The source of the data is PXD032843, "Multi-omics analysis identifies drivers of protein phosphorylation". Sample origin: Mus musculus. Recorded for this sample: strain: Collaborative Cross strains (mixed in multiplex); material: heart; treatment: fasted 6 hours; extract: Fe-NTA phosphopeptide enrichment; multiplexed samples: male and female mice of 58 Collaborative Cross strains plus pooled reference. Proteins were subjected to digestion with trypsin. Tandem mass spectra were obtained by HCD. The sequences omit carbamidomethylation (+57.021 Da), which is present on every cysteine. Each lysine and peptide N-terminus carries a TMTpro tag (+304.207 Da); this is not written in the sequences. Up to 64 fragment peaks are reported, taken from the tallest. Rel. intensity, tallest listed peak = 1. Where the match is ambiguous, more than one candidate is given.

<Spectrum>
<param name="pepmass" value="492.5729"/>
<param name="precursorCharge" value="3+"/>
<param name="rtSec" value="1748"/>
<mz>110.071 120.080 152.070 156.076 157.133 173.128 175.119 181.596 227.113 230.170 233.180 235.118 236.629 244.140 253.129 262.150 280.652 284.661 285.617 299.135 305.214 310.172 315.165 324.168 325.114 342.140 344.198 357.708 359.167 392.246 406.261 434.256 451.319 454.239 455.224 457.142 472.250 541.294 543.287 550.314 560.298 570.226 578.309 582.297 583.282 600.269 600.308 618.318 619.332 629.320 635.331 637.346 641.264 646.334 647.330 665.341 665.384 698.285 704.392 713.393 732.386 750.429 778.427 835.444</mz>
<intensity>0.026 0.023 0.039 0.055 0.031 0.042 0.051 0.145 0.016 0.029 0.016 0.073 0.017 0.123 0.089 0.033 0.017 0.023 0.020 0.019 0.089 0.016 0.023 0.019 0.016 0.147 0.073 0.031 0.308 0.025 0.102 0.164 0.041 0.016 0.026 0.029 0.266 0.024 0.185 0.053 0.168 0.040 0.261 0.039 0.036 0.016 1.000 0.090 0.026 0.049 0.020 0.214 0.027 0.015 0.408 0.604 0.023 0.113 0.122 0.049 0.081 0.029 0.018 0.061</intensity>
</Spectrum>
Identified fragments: 175.119: y1; 236.629: y4-H3PO4 2+; 244.140: y2-H3PO4; 285.617: y4 2+; 305.214: cleaved tag; 359.167: y3-H3PO4; 406.261: a1; 434.256: b1; 457.142: y3; 472.250: y4-H3PO4; 543.287: y5-H3PO4; 550.314: a3; 560.298: b3-H2O; 570.226: y4; 578.309: b3; 600.308: y6-H3PO4; 637.346: a4; 641.264: y5; 647.330: b4-H2O; 665.341: b4; 698.285: y6; 713.393: y7-H3PO4; 750.429: a5; 778.427: b5; 835.444: b6
Sequences that fit: {"EGSSIGAIDS[Phospho]R": "99%"}
PTMs: phosphorylation on S10; Monoisotopic mass: 1474.6989 Da; Error: -1.4 ppm; Bonds covered: 8 of 10; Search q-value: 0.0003; From protein: Citrate synthase, mitochondrial (Cs, Q9CZU6); Position in protein: 223-233